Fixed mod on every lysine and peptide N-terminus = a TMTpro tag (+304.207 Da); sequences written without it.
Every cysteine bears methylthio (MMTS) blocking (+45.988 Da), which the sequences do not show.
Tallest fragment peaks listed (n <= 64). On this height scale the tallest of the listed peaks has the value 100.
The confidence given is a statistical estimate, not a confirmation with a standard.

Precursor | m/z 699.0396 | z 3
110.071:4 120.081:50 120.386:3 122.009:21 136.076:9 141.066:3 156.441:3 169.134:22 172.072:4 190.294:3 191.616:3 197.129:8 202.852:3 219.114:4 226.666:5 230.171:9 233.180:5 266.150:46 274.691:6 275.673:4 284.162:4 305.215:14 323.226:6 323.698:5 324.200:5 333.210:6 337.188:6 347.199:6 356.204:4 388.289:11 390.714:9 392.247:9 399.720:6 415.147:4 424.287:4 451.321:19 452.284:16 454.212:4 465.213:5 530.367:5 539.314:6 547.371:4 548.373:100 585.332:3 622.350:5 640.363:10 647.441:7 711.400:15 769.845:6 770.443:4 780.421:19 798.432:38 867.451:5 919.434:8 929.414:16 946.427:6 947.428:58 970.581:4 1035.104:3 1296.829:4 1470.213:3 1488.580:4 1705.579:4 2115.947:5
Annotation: immonium F at 120.081, PV-CO internal at 169.134, PV internal at 197.129, AF internal at 219.114, PVS-H2O internal at 266.150, y2²⁺ at 274.691, PVS internal at 284.162, cleaved tag at 305.215, b1 at 392.247, y1 at 451.321, y2-H2O at 530.367, b2 at 539.314, y2 at 548.373, b3-H2O at 622.350, b3 at 640.363, y3 at 647.441, b4 at 711.400, a5 at 770.443, b5-H2O at 780.421, b5 at 798.432, a6 at 919.434, b6-H2O at 929.414, b6 at 947.428
Candidate: SFTASCPVSAFVPK (confidence 0.99)
Monoisotopic mass: 2094.1139 Da; Precursor error: -8.1 ppm; Observed mass: 2094.097 Da

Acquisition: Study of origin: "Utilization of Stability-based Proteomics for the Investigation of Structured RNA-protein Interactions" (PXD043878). This sample is of Homo sapiens origin. Recorded for this sample: strain: LNCaP; material: nuclear lysate. The enzyme used for digestion was trypsin. How were the spectra acquired? On Orbitrap Exploris 480, using HCD.